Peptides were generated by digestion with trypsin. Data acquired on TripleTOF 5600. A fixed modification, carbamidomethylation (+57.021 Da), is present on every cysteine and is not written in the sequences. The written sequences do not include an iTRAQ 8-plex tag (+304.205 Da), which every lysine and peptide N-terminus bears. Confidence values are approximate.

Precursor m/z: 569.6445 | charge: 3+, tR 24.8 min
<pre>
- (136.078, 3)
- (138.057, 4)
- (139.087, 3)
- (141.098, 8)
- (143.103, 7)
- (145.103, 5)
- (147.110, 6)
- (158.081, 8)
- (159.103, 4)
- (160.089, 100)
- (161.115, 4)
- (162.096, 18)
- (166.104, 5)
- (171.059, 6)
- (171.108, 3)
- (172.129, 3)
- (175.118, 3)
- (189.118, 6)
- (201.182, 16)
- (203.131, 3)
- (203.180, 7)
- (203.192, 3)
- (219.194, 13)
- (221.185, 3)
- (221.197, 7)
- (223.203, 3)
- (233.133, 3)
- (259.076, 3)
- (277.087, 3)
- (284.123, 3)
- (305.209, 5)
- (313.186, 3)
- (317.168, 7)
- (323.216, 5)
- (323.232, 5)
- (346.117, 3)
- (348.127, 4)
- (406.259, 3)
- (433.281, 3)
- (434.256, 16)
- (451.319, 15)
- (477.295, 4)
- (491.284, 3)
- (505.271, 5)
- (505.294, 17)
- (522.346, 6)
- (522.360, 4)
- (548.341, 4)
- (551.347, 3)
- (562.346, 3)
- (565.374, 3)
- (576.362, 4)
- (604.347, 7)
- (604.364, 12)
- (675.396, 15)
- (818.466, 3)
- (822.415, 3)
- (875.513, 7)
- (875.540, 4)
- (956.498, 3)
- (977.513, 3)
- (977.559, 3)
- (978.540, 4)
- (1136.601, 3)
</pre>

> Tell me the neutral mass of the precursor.
1705.912 Da, found by subtracting 1.00728 from the m/z and multiplying the difference by 3.

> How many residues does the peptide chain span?
It has 10 residues.

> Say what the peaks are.
* 451.319 = y1
* 522.360 = y2
* 434.256 = b1
* 505.294 = b2
* 604.364 = b3
* 675.396 = b4
* 406.259 = a1
* 477.295 = a2
* 576.362 = a3

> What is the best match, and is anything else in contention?
EAVAM(+15.99)ESFAK
Probability: 99%